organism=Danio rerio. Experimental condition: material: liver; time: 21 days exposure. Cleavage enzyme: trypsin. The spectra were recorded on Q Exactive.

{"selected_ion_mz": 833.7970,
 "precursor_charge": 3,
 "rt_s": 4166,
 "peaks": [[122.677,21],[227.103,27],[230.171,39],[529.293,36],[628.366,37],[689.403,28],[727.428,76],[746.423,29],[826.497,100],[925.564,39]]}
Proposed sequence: [+229.1629]-GNQVVVVIPEASLSMGPSEK[+229.1629]
Confidence in the match: strong
PTMs: a TMT 6/10/11-plex tag on the N-terminus and a TMT 6/10/11-plex tag on K20
Mass error: -5.1 ppm
Cleavages seen: 7 of 19
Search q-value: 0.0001
Precursor neutral mass: 2498.369 Da
Order taken from the database: G1-Q3, I8-M15, P17-K20
Fragment assignments: 227.103 [internal PE], 230.171 [intact tag], 529.293 [b3], 628.366 [b4], 689.403 [y4], 727.428 [b5], 746.423 [y5], 826.497 [b6], 925.564 [b7]